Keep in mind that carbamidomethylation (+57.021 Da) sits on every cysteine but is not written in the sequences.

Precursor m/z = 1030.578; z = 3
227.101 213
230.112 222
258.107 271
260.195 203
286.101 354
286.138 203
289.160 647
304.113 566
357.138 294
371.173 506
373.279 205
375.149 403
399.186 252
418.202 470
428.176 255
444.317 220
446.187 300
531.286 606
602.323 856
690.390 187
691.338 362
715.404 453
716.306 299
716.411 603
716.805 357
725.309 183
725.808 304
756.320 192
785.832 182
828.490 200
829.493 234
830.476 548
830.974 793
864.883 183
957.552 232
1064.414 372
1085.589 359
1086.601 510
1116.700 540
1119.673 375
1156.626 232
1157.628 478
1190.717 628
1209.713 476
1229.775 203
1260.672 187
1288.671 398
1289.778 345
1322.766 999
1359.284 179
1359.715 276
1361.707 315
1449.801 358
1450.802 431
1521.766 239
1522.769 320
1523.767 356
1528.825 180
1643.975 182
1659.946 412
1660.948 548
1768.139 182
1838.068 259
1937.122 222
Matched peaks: 1116.70 -> y10+ | 1229.78 -> y11+ | 1643.98 -> y15+ | 1838.07 -> y17+ | 1937.12 -> y18+ | 1209.71 -> y23++ | 1322.77 -> y25++ | 304.11 -> b3+ | 375.15 -> b4+ | 446.19 -> b5+ | 286.10 -> b3-H2O+ | 357.14 -> b4-H2O+ | 428.18 -> b5-H2O+ | 258.11 -> internal DAA
Shortlist:
1. STDAAPEPASILVGHAETLLPLLSLLGLYK: fairly high, 90%
Formula: C142H233N33O43
Explained intensity: 23%
Bonds covered: 9 of 29
From protein: Multiple inositol polyphosphate phosphatase 1 (MINPP1, A0A671XJ46)
Residues: 337-366
Protein's organism: Sparus aurata
Residues whose order the peaks leave open: S1-D3, P6-E7, P8-L12, G14-H15, A16-L19, P21-K30

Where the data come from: This one is from Sparus aurata. Sample conditions: material: skin mucus; treatment: hypoxia. The protease used was trypsin. Instrument used: Q Exactive.